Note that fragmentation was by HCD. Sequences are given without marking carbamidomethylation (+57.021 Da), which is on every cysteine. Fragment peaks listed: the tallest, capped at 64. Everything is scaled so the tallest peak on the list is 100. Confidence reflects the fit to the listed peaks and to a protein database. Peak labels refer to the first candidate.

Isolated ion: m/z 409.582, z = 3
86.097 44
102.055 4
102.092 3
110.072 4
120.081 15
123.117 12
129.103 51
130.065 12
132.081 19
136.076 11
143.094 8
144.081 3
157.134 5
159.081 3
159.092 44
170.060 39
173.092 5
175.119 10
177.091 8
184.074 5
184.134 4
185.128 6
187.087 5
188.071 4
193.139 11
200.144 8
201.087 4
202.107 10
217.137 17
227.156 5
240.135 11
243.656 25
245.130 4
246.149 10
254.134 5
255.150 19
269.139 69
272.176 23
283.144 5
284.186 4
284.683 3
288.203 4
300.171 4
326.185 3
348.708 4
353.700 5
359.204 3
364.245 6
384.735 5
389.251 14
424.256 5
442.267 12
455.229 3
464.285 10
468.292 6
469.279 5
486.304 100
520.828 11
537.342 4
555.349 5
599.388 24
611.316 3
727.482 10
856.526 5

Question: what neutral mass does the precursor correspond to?
Subtract 1.00728 from the m/z and multiply the result by 3: 1225.724 Da.

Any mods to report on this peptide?
Negative.

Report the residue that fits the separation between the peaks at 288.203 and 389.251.
The step is 101.048; threonine (T) has residue mass 101.048 and matches it.

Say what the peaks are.
175.119,y1
288.203,y2
389.251,y3
486.304,y4
243.656,y4^2
599.388,y5
727.482,y6
364.245,y6^2
856.526,y7
464.285,y8^2
520.828,y9^2
300.171,b2
468.292,y4-H2O
469.279,y4-NH3
611.316,b5-NH3
272.176,a2
157.134,int(LA-CO)
173.092,int(AE-CO)
185.128,int(LA)
201.087,int(AE)
442.267,int(LAEK)
86.097,imm. L/I
102.055,imm. E
159.092,imm. W

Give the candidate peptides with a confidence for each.
- WLAEKLPTLR, 99%